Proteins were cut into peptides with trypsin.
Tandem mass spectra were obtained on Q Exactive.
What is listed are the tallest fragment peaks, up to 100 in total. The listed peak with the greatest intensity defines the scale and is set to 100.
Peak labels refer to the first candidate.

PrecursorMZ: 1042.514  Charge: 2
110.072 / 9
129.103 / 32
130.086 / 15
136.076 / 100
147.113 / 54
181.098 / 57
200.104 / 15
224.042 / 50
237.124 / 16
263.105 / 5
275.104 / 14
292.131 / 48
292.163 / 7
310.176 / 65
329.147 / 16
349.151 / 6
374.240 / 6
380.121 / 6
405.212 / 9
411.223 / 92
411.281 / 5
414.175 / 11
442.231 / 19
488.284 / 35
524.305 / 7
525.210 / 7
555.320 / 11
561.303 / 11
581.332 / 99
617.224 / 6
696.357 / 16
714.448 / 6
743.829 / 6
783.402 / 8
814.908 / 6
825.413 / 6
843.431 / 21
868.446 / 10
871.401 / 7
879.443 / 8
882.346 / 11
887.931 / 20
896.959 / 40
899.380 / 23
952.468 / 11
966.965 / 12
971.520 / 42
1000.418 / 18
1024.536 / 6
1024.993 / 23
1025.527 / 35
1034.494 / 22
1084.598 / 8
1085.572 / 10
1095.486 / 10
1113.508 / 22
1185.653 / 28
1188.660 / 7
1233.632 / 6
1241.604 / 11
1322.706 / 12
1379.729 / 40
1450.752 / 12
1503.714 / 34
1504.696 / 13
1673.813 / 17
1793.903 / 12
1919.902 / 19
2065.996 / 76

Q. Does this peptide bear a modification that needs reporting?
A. No, none to report.

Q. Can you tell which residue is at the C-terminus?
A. Lysine, K.

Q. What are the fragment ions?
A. 147.113 = y1; 310.176 = y2; 411.223 = y3; 524.305 = y4; 581.332 = y5; 696.357 = y6; 843.431 = y7; 971.520 = y8; 1084.598 = y9; 1185.653 = y10; 1322.706 = y11; 1379.729 = y12; 1450.752 = y13; 868.446 = y16++; 896.959 = y17++; 292.131 = b2; 349.151 = b3; 899.380 = b9; 1000.418 = b10; 1113.508 = b11; 1241.604 = b12; 1503.714 = b14; 1673.813 = b16; 887.931 = b17++; 129.103 = y1-H2O; 130.086 = y1-NH3; 825.413 = y7-H2O; 952.468 = y18-NH3++; 275.104 = b2-NH3; 617.224 = b6-NH3; 882.346 = b9-NH3; 1095.486 = b11-H2O; 743.829 = b14-NH3++; 1919.902 = b18-H2O; 263.105 = int(FD); 110.072 = H immonium; 136.076 = Y immonium

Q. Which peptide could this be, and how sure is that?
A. YQGGNNAGHTIKFDGITYK
Estimated confidence: high

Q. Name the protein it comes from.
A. Adenylosuccinate synthetase (purA, P29726), residues 33 to 51.